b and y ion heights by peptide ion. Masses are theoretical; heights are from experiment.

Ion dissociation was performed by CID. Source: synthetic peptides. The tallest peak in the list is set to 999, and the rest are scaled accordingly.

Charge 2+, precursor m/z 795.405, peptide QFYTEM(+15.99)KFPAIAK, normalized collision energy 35
276.134 [250] b2
331.234 [250] y3
439.198 [250] b3
499.324 [999] y5
630.292 [250] b10^2
646.392 [749] y6
657.842 [375] y11^2
669.288 [250] b5
722.352 [375] b12^2
731.376 [624] y12^2
774.487 [749] y7
921.523 [375] y8
944.418 [250] b7
1050.565 [250] y9
1091.487 [250] b8
1151.613 [375] y10
1314.676 [250] y11
1372.661 [250] b11

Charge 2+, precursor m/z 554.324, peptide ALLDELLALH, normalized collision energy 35
156.077 [10] y1
185.128 [200] b2
269.161 [100] y2
298.213 [140] b3
340.198 [759] y3
413.239 [120] b4
453.282 [509] y4
462.263 [529] y8^2
518.805 [80] y9^2
542.282 [160] b5
566.366 [250] y5
655.366 [390] b6
695.409 [250] y6
768.450 [699] b7
810.436 [689] y7
839.487 [150] b8
923.520 [999] y8
952.571 [140] b9

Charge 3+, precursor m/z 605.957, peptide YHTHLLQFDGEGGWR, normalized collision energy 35
301.130 [125] b2
326.664 [25] b5^2
361.198 [50] y2
383.206 [175] b6^2
402.177 [50] b3
418.220 [75] y3
447.235 [674] b7^2
462.204 [100] y8^2
475.241 [500] y4
520.769 [300] b8^2
526.233 [150] y9^2
539.236 [100] b4
578.283 [999] b9^2
582.775 [50] y10^2
639.317 [25] y11^2
652.320 [150] b5
661.305 [475] y6
671.315 [400] b11^2
699.826 [100] b12^2
707.847 [75] y12^2
728.336 [100] b13^2
758.371 [325] y13^2
765.404 [350] b6
776.332 [375] y7
821.376 [50] b14^2
826.900 [50] y14^2
893.463 [150] b7
923.401 [425] y8
1051.459 [100] y9

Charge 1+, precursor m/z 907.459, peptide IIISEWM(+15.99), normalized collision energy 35
340.259 [120] b3
352.133 [889] y2
427.292 [40] b4
481.175 [90] y3
556.334 [340] b5
568.207 [779] y4
681.291 [699] y5
742.413 [999] b6
794.375 [70] y6

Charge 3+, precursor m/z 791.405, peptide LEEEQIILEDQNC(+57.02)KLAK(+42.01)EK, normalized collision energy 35
243.134 [40] b2
372.177 [20] b3
446.261 [10] y3
501.219 [20] b4
517.298 [30] y4
580.808 [30] y9^2
629.278 [40] b5
630.382 [20] y5
638.322 [110] y10^2
702.843 [210] y11^2
742.362 [90] b6
758.477 [20] y6
759.385 [420] y12^2
815.927 [470] y13^2
855.446 [60] b7
872.469 [260] y14^2
918.508 [10] y7
928.459 [30] b15^2
936.498 [200] y15^2
968.530 [50] b8
1001.020 [210] y16^2
1049.030 [10] b17^2
1065.541 [999] y17^2
1097.573 [20] b9
1113.552 [10] b18^2
1130.062 [100] y18^2

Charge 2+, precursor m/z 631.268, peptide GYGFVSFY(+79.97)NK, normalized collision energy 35
221.092 [50] b2
261.156 [30] y2
278.114 [90] b3
419.181 [20] y6^2
425.182 [140] b4
492.715 [20] y7^2
504.185 [190] y3
521.226 [110] y8^2
524.250 [400] b5
602.757 [130] y9^2
611.282 [90] b6
651.254 [170] y4
738.286 [999] y5
758.351 [60] b7
837.354 [519] y6
984.423 [80] y7
1001.380 [60] b8
1041.444 [230] y8
1115.423 [20] b9